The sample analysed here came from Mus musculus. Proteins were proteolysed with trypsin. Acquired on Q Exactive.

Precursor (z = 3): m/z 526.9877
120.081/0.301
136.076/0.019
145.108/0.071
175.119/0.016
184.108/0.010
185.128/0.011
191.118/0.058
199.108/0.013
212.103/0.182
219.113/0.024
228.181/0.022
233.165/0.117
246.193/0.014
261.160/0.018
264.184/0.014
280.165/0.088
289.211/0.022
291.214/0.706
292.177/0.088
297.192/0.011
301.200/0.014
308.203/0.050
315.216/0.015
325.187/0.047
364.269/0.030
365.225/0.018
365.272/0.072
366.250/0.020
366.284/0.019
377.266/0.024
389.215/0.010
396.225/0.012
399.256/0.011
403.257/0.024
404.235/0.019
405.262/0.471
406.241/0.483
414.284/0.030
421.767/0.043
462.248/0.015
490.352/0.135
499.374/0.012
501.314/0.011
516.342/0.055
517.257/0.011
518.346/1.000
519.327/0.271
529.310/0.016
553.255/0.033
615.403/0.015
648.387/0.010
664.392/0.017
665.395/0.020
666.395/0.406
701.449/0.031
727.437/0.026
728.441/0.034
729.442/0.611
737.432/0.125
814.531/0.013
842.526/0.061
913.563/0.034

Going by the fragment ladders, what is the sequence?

For the precursor at m/z 526.9877 in charge state 3+, the neutral mass is 1577.941 Da.

y series read C-terminus first; origin at water plus a proton (19.018):
y1 291.214: +272.196 = K(+144.10)
y2 406.241: +115.027 = D
y3 519.327: +113.086 = L/I
y4 666.395: +147.068 = F
y5 737.432: +71.037 = A
Between the last y ion and the whole peptide (MH+): 841.52 = an open gap

From a start of one proton (1.007), the b ions read from the N-terminal end:
b1 292.177: +291.170 = F with the terminal +144.10
b2 405.262: +113.085 = L/I
b3 518.346: +113.084 = L/I
b4 615.403: +97.057 = P
b5 729.442: +114.039 = N
b6 842.526: +113.084 = L/I
b7 913.563: +71.037 = A

Peptide match (itraq4)-FLIPNLAFIDK(itraq4); calc. mass 1577.942 Da. The mass differences alone cannot distinguish L from I.

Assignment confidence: very high
Labelled peaks: 120.081 [immonium F] | 145.108 [intact tag] | 184.108 [internal-PN-CO] | 185.128 [internal-LA] | 191.118 [internal-AF-CO] | 212.103 [internal-PN] | 219.113 [internal-AF] | 233.165 [internal-FI-CO] | 261.160 [internal-FI] | 264.184 [a1] | 291.214 [y1] | 292.177 [b1] | 325.187 [y4-NH3 2+] | 377.266 [a2] | 389.215 [y2-NH3] | 396.225 [internal-PNLA] | 405.262 [b2] | 406.241 [y2] | 490.352 [a3] | 501.314 [y3-H2O] | 518.346 [b3] | 519.327 [y3] | 615.403 [b4] | 648.387 [y4-H2O] | 666.395 [y4] | 701.449 [a5] | 729.442 [b5] | 737.432 [y5] | 814.531 [a6] | 842.526 [b6] | 913.563 [b7]